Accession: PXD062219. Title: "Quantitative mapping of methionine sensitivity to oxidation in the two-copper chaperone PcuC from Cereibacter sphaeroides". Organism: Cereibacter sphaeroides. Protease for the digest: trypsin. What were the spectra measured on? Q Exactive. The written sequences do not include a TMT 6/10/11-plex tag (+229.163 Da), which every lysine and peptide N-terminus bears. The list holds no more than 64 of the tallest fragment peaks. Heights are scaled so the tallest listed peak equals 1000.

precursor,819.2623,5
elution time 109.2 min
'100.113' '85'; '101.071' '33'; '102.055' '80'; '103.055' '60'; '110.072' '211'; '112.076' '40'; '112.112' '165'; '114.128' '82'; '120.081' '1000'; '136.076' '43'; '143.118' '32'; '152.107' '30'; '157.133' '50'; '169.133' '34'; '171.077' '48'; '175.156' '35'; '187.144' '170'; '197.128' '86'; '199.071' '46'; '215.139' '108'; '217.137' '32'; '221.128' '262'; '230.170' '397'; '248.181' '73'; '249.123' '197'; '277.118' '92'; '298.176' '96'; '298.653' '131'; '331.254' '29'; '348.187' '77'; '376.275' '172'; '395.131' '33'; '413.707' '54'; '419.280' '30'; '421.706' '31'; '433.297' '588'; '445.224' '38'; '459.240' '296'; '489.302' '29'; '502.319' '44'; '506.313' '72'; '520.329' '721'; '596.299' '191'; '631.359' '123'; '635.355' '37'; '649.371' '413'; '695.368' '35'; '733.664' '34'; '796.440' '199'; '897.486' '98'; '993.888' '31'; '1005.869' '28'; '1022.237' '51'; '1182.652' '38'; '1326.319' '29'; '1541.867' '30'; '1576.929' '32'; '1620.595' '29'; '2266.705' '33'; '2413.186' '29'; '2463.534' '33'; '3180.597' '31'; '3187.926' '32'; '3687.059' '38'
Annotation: 376.28 -> y1; 433.30 -> y2; 520.33 -> y3; 649.37 -> y4; 796.44 -> y5; 897.49 -> y6; 459.24 -> b3; 596.30 -> b4; 298.65 -> b4^2+; 695.37 -> b5; 348.19 -> b5^2+; 413.71 -> b6^2+; 993.89 -> b22^3+; 502.32 -> y3-H2O; 631.36 -> y4-H2O; 187.14 -> internal LT-CO; 197.13 -> internal LT-H2O; 215.14 -> internal LT; 221.13 -> internal TF-CO; 249.12 -> internal TF; 277.12 -> internal FE; 102.06 -> Imm-E; 110.07 -> Imm-H; 120.08 -> Imm-F; 230.17 -> whole tag
Match: GGDHVMLM[Oxidation]GLAKPLKEGDEIALTLTFESGK selected as M+2
Est. probability: 0.55
Other possibilities: GGDHVM[Oxidation]LMGLAKPLKEGDEIALTLTFESGK selected as M+2 (confidence 0.35)
Observed mass: 4091.275 Da (M+2 peak)